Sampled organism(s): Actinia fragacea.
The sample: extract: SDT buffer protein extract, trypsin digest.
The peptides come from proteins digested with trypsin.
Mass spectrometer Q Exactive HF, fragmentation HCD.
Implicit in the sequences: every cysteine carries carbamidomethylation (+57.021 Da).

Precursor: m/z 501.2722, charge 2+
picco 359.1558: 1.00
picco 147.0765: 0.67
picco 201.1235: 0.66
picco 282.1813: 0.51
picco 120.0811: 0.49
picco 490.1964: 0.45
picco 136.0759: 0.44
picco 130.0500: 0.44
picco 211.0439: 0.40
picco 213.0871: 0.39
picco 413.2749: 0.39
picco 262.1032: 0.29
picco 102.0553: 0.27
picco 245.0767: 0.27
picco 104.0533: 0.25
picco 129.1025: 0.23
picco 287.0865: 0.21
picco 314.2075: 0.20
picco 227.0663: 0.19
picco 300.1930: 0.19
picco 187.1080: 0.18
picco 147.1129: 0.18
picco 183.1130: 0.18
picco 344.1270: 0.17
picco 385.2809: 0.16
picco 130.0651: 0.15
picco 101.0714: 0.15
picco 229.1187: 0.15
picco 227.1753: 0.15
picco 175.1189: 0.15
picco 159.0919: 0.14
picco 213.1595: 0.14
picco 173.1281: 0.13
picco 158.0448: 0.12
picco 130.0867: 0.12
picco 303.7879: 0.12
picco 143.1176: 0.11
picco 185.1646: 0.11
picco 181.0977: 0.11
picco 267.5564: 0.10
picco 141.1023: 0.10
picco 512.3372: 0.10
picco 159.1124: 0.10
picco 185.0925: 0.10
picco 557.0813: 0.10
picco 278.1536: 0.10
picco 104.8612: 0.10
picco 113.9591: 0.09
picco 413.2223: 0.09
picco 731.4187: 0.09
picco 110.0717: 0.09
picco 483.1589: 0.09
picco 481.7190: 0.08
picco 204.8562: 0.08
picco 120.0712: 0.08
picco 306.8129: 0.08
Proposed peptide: VSLIVMPDQ
Confidence: 99%
Molecular formula: C44H76N10O14S
Theoretical neutral mass: 1000.5263 Da
Precursor mass error: +3.5 ppm
Explained intensity: 44%
Bond coverage: 7 of 8
Source protein: Uncharacterized protein LOC116306318 (LOC116306318, A0A6P8IYG6)
Protein positions: 696-704
Observed mass: 1000.530 Da
Specificity: one end was not made by the enzyme
Residues the ladder does not order: V1-S2
Peak identities: 147.0765 -> y1; 262.1032 -> y2; 359.1558 -> y3; 490.1964 -> y4; 187.1080 -> b2; 300.1930 -> b3; 413.2749 -> b4; 130.0500 -> y1-NH3; 245.0767 -> y2-NH3; 282.1813 -> b3-H2O; 159.1124 -> a2; 385.2809 -> a4; 314.2075 -> int(SLI); 344.1270 -> int(MPD); 101.0714 -> Q immonium; 104.0533 -> M immonium